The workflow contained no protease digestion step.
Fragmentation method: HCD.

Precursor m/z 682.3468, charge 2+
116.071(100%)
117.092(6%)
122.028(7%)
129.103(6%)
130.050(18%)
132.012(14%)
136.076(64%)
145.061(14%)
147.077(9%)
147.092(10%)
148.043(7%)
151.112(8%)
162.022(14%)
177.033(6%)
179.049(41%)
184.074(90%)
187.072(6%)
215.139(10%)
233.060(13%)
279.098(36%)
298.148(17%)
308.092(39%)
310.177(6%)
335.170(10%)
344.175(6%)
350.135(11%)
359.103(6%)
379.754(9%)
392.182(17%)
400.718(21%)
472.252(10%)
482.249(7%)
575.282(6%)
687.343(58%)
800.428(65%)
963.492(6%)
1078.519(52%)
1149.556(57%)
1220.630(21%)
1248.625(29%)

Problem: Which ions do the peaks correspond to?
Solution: y1 (116.071) | b7 (800.428) | Imm-Y (136.076) | b6 (687.343) | b10 (1149.556) | b9 (1078.519) | int(YD) (279.098) | b11 (1248.625) | b7²⁺ (400.718) | a11 (1220.630) | int(LYD) (392.182) | int(YDA) (350.135) | b6-H2O²⁺ (335.170) | y2 (215.139) | b4 (472.252) | b8²⁺ (482.249) | b10²⁺ (575.282) | int(DA) (187.072) | b6²⁺ (344.175) | b8 (963.492)

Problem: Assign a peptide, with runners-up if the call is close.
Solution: (ac)-ARTTSQLYDAVP (0.99)

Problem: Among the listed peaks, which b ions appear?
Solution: b4, b6, b7, b8, b9, b10 and b11.

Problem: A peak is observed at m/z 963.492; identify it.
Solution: Peak m/z 963.492 -> b8: the first 8 residues (ARTTSQLY), charge 1+.

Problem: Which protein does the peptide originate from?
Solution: 3-phosphoinositide-dependent protein kinase 1 (Pdpk1, Q9Z2A0), residues 2 to 13.